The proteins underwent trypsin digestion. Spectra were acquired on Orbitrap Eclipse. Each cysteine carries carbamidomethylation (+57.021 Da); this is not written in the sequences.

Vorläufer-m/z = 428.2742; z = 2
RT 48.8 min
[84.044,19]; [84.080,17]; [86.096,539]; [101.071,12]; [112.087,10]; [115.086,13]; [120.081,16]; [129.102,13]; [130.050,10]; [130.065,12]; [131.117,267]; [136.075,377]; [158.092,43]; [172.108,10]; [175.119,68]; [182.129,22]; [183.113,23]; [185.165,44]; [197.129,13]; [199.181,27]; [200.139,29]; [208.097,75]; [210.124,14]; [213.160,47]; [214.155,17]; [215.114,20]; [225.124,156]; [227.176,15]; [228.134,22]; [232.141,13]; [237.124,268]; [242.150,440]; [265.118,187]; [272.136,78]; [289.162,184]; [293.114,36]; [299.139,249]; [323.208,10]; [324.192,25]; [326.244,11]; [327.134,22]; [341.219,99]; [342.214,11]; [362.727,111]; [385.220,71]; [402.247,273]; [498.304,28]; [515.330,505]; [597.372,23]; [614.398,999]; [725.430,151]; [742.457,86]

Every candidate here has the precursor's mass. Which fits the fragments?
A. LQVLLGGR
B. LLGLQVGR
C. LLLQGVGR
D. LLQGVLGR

A, that is, LQVLLGGR. Count the b and y ions that match: 9 for A, 4 for B, 4 for C and 4 for D.

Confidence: confident, 99%
Fragment matches: 175.119 is y1+; 232.141 is y2+; 289.162 is y3+; 402.247 is y4+; 515.330 is y5+; 614.398 is y6+; 742.457 is y7+; 242.150 is b2+; 341.219 is b3+; 158.092 is y1-NH3+; 215.114 is y2-NH3+; 272.136 is y3-NH3+; 385.220 is y4-NH3+; 498.304 is y5-NH3+; 597.372 is y6-NH3+; 725.430 is y7-NH3+; 225.124 is b2-NH3+; 323.208 is b3-H2O+; 324.192 is b3-NH3+; 214.155 is a2+; 185.165 is int(VL-CO); 199.181 is int(LL-CO); 200.139 is int(QV-CO); 213.160 is int(VL); 227.176 is int(LL); 228.134 is int(QV); 326.244 is int(VLL); 84.044 is Q-NH3 immonium; 86.096 is L/I immonium; 101.071 is Q immonium; 112.087 is R-NH3 immonium